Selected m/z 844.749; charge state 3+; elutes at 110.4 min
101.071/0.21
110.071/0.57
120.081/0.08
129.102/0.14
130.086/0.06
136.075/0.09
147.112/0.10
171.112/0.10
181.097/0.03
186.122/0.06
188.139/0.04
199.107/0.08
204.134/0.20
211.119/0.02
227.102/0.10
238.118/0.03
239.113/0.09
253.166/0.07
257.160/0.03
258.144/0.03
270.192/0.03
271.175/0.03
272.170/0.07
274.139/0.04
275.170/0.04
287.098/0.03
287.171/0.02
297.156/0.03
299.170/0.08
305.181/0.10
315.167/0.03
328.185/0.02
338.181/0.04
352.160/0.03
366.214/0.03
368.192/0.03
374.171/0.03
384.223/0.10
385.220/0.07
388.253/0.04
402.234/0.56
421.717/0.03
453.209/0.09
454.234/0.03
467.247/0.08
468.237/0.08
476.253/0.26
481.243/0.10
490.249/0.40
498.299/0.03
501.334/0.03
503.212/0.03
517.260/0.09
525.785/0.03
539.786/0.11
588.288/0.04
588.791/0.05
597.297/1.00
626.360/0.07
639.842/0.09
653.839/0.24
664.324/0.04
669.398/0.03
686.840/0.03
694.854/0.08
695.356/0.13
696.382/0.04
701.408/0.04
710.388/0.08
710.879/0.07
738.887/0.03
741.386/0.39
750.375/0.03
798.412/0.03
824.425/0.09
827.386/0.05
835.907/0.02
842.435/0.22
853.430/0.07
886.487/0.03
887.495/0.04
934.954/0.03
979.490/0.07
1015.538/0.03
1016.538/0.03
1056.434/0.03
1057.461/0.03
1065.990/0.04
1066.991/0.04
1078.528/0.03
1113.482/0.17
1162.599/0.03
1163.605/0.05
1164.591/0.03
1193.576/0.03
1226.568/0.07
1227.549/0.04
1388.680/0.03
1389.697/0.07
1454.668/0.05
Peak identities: 101.071 [Imm-Q]; 110.071 [Imm-H]; 120.081 [Imm-F]; 129.102 [y1-H2O]; 130.086 [y1-NH3]; 136.075 [Imm-Y]; 147.112 [y1]; 171.112 [LG internal]; 181.097 [PT-H2O internal]; 186.122 [y2-H2O]; 199.107 [PT internal]; 204.134 [y2]; 211.119 [TH-CO internal]; 239.113 [TH internal]; 253.166 [b2-NH3]; 270.192 [b2]; 287.098 [GND internal]; 287.171 [y3-H2O]; 305.181 [y3]; 328.185 [VDL internal]; 338.181 [THV internal]; 352.160 [HVD internal]; 368.192 [b3-NH3]; 384.223 [y4-H2O]; 385.220 [b3]; 402.234 [y4]; 421.717 [b7²⁺]; 453.209 [DTHV internal]; 481.243 [b8-H2O²⁺]; 490.249 [b8²⁺]; 498.299 [b4]; 517.260 [y5]; 539.786 [b9²⁺]; 588.288 [b10-H2O²⁺]; 588.791 [b10-NH3²⁺]; 597.297 [b10²⁺]; 626.360 [b5]; 653.839 [b11²⁺]; 664.324 [y6]; 710.388 [b12²⁺]; 738.887 [b13²⁺]; 741.386 [b6]; 824.425 [b7-H2O]; 827.386 [y7]; 842.435 [b7]; 853.430 [b15²⁺]; 934.954 [b16²⁺]; 979.490 [b8]; 1065.990 [b18²⁺]; 1113.482 [y10]; 1193.576 [b10]; 1226.568 [y11]; 1454.668 [y13]
Rank 1: LRDIQDTHVDLLGNDYFDPTGK - secure, 99%
Modified residues: none; Bonds covered: 19 of 21; Observed mass: 2531.225 Da

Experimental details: Protease for the digest: trypsin. For these measurements the instrument was Q Exactive and fragmentation was done by HCD.